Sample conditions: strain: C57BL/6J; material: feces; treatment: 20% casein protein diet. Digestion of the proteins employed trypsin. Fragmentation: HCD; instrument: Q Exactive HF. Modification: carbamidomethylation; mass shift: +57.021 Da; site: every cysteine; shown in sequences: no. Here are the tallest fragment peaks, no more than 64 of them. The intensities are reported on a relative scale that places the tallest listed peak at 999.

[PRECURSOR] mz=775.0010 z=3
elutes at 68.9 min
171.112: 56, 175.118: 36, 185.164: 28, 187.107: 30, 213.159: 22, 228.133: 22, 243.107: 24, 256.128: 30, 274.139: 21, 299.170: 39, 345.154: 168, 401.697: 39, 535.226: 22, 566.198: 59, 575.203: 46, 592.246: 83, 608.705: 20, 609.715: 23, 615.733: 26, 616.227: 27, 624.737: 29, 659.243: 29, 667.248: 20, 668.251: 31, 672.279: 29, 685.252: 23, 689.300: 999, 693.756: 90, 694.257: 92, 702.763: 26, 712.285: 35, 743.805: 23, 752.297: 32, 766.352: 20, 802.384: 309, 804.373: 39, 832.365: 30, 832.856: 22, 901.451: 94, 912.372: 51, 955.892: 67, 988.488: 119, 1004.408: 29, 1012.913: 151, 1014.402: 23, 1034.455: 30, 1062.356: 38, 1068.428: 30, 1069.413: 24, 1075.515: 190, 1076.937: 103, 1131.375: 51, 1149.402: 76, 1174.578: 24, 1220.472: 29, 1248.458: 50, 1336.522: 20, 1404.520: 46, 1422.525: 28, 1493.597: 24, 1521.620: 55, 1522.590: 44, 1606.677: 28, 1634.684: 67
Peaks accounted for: no assignments
Sequence: unidentified